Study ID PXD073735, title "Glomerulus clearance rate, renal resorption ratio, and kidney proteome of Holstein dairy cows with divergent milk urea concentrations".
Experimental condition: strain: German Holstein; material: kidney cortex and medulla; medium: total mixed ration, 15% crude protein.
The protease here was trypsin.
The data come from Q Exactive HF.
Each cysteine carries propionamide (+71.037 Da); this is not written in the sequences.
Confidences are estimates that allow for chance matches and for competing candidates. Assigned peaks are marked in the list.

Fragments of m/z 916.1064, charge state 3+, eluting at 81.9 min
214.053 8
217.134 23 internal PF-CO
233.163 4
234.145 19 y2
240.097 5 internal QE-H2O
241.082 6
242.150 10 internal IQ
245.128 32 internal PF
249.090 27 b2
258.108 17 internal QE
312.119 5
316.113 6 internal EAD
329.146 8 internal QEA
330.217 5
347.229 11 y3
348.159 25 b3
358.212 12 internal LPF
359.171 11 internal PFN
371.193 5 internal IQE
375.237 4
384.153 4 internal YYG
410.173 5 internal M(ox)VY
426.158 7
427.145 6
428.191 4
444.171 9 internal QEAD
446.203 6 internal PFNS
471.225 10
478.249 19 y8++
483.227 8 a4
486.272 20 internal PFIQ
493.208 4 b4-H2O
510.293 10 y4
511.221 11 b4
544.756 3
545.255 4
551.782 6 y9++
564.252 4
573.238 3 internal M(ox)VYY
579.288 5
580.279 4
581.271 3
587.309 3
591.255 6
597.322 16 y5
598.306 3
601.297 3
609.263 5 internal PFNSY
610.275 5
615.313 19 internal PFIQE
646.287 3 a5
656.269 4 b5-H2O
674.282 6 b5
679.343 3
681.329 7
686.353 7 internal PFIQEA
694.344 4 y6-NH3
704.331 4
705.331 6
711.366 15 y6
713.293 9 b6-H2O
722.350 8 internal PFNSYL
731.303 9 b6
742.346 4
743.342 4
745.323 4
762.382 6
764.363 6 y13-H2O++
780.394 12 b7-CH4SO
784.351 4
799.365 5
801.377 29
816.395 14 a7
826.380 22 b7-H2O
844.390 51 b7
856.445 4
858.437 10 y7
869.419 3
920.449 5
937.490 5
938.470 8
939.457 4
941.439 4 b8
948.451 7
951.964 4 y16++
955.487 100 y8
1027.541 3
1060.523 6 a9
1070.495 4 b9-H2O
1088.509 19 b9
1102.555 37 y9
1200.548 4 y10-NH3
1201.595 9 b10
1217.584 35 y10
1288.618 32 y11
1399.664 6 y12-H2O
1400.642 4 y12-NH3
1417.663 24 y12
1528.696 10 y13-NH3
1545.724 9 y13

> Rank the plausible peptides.
#1 TM(ox)VYYGLPFIQEADFPFNSYLSK [confident, 99%]

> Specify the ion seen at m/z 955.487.
The signal at m/z 955.487 is annotated y8: the last 8 residues (PFNSYLSK), charge 1+.

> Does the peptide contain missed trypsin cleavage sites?
None were missed.